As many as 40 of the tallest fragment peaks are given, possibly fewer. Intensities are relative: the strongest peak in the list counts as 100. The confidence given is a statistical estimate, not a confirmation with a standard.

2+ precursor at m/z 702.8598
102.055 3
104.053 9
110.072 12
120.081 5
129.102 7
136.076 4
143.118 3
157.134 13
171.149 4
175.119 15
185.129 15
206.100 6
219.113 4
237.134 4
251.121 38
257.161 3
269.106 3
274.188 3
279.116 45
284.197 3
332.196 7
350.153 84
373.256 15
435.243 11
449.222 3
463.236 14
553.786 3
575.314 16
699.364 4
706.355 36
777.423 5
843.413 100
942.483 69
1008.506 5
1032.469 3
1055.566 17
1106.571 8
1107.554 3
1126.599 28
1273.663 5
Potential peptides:
#1 MFAIVHMSDVVR (99%)
PTMs: none
Formula: C62H101N17O16S2
Monoisotopic mass: 1403.7054 Da
Mass error: -0.2 ppm
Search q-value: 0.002
Precursor neutral mass: 1403.705 Da
Order not shown by the fragments: S8-D9
Peak labels:
imm M: 104.05
imm H: 110.07
imm F: 120.08
internal AI-28: 157.13
y1: 175.12
internal AI: 185.13
internal FA: 219.11
internal VH: 237.13
a2: 251.12
y2-17: 257.16
internal HM: 269.11
y2: 274.19
b2: 279.12
internal AIV: 284.20
internal FAI: 332.20
b3: 350.15
y3: 373.26
a4: 435.24
b4: 463.24
y5: 575.31
b6: 699.36
y6: 706.36
y7: 843.41
y8: 942.48
b9: 1032.47
y9: 1055.57
y10: 1126.60
y11: 1273.66

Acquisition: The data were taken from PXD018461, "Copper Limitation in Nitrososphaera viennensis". The sample comes from Nitrososphaera viennensis EN76. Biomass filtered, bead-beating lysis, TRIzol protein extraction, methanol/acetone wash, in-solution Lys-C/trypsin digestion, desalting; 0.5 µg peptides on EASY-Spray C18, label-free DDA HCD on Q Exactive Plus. The sample: strain: EN76; material: cells; treatment: copper limitation (TETA chelator); time: 13 days; extract: TRIzol protein extract. Peptides were generated by digestion with trypsin. Run on Q Exactive Plus. Charge deconvolution was applied to those fragments whose charge was readable.